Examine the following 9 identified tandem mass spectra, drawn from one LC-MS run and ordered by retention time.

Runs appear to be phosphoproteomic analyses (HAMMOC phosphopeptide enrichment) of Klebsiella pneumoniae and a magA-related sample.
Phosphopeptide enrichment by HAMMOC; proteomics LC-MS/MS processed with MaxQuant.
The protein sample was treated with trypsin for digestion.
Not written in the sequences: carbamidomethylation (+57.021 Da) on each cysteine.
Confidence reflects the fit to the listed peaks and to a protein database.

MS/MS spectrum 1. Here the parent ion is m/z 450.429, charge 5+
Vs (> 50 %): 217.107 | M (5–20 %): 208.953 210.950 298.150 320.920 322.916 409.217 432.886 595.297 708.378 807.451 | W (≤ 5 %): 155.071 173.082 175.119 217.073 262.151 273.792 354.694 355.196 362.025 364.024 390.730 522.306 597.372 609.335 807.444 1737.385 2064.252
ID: SHRVDLVICGNHNHSLFSR (90%)
Mods: only the fixed ones
Chemical formula: C95H150N34O28S
Neutral mass: 2247.109 Da
Interpreted peaks: y1 = 175.119; y2 = 262.151; y3 = 409.217; y4 = 522.306; y5 = 609.335; b5 = 595.297; b5++ = 298.150; b6 = 708.378; b6++ = 354.694; b7 = 807.444

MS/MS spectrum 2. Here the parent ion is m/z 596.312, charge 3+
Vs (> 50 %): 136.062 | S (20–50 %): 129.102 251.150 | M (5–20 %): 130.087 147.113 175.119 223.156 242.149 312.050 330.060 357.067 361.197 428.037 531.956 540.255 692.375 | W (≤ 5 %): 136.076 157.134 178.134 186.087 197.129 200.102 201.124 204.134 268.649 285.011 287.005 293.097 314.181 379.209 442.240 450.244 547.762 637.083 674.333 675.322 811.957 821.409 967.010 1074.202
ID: HLQALEEAANHLQQGK (90%)
Mods: none
Chemical formula: C76H123N25O25
Neutral mass: 1785.914 Da
Interpreted peaks: y1 = 147.113; y2 = 204.134; b2 = 251.150; b3 = 379.209; b4 = 450.244; b6 = 692.375; b7 = 821.409; y1-H2O = 129.102; y1-NH3 = 130.087; y3-H2O = 314.181; y4-H2O = 442.240; b3-H2O = 361.197; a2 = 223.156

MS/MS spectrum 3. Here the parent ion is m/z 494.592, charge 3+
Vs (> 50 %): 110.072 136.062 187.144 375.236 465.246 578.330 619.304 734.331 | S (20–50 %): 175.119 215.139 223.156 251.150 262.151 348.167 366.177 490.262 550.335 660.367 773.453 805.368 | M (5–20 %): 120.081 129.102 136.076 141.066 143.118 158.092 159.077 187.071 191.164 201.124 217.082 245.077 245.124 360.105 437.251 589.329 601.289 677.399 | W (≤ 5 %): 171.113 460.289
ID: HLDVLVADEDLSR (99%)
Mods: none
Chemical formula: C63H104N18O23
Neutral mass: 1480.754 Da
Interpreted peaks: y1 = 175.119; y2 = 262.151; y3 = 375.236; y4 = 490.262; y5 = 619.304; y6 = 734.331; y7 = 805.368; b2 = 251.150; b3 = 366.177; b4 = 465.246; b5 = 578.330; b6 = 677.399; y1-NH3 = 158.092; y2-NH3 = 245.124; y5-H2O = 601.289; b3-H2O = 348.167; a2 = 223.156; a4 = 437.251; a5 = 550.335; int(VA-CO) = 143.118; int(AD-CO) = 159.077; int(VA) = 171.113; int(AD) = 187.071; int(LS) = 201.124; int(DE-CO) = 217.082; int(DE) = 245.077; int(DED) = 360.105; H immonium = 110.072

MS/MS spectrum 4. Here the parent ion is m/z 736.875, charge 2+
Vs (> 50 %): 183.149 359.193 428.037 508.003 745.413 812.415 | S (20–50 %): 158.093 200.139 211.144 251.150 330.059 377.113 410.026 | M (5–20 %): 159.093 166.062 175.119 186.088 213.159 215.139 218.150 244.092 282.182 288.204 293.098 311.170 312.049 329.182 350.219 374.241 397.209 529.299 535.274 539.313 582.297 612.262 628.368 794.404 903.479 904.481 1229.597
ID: DNM(+15.99)LQQVVGLPDK (90%)
Mods: oxidation on M3
Chemical formula: C62H105N17O22S
Neutral mass: 1471.735 Da
Interpreted peaks: y3 = 359.193; y5 = 529.299; y6 = 628.368; b3 = 377.113

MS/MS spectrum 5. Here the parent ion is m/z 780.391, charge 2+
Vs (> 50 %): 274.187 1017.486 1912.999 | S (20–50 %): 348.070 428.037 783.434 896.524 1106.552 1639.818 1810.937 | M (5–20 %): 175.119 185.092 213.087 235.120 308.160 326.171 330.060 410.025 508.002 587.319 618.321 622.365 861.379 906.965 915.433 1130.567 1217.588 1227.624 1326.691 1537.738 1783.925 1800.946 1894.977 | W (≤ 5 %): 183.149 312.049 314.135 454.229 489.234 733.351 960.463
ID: DPIQPYIDGEWVK (90%)
Mods: none
Chemical formula: C73H106N16O22
Neutral mass: 1558.767 Da
Interpreted peaks: y5 = 618.321; y6 = 733.351; y9 = 1106.552; b2 = 213.087; b3 = 326.171; b4 = 454.229; y10-NH3 = 1217.588; b3-H2O = 308.160; a2 = 185.092

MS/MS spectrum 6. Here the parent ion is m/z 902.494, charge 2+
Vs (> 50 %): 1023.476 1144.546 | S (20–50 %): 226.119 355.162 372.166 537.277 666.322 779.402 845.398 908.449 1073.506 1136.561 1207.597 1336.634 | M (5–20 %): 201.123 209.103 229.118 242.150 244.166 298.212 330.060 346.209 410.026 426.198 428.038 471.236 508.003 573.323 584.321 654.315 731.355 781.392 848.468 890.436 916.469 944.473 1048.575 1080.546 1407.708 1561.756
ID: IALVNMNSLFQQVAQK (90%)
Mods: none
Chemical formula: C80H134N22O23S
Neutral mass: 1802.973 Da
Interpreted peaks: y3 = 346.209; y7 = 848.468; y9 = 1048.575; y12 = 1407.708; b3 = 298.212

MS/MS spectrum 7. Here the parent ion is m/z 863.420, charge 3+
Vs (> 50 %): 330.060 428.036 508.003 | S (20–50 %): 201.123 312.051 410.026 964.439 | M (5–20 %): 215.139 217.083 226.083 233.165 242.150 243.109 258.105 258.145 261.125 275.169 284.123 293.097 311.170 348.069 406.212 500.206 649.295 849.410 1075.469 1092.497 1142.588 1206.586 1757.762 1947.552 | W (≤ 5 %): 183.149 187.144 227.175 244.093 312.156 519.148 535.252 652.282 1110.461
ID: ADGQQLVNQAMGGILQDSINEMGAK (90%)
Mods: none
Chemical formula: C106H178N32O39S2
Neutral mass: 2587.238 Da
Interpreted peaks: y3 = 275.169; y4 = 406.212; y5 = 535.252; y6 = 649.295; y8 = 849.410; y9 = 964.439; y10 = 1092.497; b3 = 244.093; b5 = 500.206; y2-NH3 = 201.123; y3-NH3 = 258.145; y10-NH3 = 1075.469; b3-H2O = 226.083

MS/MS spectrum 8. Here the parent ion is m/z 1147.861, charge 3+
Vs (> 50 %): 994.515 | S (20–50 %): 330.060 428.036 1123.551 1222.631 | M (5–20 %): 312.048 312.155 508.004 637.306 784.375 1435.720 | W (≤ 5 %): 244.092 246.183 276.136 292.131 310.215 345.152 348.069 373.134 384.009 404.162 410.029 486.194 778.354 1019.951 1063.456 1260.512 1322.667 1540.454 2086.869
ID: M(+15.99)KYDTSELCDIYQEDVNVVEPLFSNFGGR (90%)
Mods: oxidation on M1
Chemical formula: C150H225N37O52S2
Neutral mass: 3440.561 Da
Interpreted peaks: y6 = 637.306; y7 = 784.375; y9 = 994.515; y10 = 1123.551; y11 = 1222.631; y13 = 1435.720; b2 = 276.136; int(YQ) = 292.131; int(QED) = 373.134

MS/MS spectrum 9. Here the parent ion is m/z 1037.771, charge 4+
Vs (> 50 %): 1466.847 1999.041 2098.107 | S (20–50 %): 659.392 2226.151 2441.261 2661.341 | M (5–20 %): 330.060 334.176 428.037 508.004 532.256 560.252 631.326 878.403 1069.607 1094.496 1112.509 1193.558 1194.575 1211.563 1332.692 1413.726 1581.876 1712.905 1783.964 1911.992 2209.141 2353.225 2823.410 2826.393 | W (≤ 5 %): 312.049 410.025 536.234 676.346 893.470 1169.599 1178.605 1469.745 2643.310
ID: QFGPFVSDYAVIYGYSQQVSQAMDAGLRPVVDSVNAIR (90%)
Mods: none
Chemical formula: C186H283N49O57S
Neutral mass: 4147.055 Da
Interpreted peaks: y6 = 659.392; y10 = 1069.607; y14 = 1466.847; y15 = 1581.876; y16 = 1712.905; y17 = 1783.964; y18 = 1911.992; y19 = 1999.041; y20 = 2098.107; y21 = 2226.151; y23 = 2441.261; y25 = 2661.341; b6 = 676.346; b8 = 878.403; b10 = 1112.509; b11 = 1211.563; y21-NH3 = 2209.141; y25-H2O = 2643.310; b5-NH3 = 560.252; b10-H2O = 1094.496; b11-H2O = 1193.558; int(FVS) = 334.176